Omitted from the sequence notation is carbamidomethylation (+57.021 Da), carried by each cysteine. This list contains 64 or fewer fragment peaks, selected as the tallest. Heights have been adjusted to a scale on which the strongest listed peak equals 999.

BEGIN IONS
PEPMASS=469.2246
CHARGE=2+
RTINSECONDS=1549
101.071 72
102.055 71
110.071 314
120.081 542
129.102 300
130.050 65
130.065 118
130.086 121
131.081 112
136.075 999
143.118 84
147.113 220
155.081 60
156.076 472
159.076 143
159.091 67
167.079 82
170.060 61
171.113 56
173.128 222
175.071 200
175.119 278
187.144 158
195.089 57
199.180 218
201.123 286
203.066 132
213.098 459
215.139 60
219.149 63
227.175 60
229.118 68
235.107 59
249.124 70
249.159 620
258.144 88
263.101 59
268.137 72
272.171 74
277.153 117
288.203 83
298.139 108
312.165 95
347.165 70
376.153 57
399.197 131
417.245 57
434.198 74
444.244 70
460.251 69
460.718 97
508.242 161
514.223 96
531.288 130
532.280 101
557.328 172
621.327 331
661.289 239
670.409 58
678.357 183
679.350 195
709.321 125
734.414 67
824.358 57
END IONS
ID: LYFDSVGH
How sure: confident
PTMs: none
Elemental formula: C44H60N10O13
Theoretical neutral mass: 936.4341 Da
Precursor mass error: +0.5 ppm
Share of listed intensity explained: 46%
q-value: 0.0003
Precursor neutral mass: 936.435 Da
Peptide ends: one end was not made by the enzyme
Fragment ions: 110.07 is imm. H, 120.08 is imm. F, 136.08 is imm. Y, 156.08 is y1, 175.07 is internal DS-CO, 195.09 is y2-H2O, 203.07 is internal DS, 213.10 is y2, 235.11 is internal FD-CO, 249.16 is a2, 263.10 is internal FD, 277.15 is b2, 312.17 is y3, 399.20 is y4, 514.22 is y5, 661.29 is y6, 824.36 is y7

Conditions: Sample source (organism): Arabidopsis thaliana. Digestion: trypsin. Instrument used: LTQ. Fragmentation used: HCD.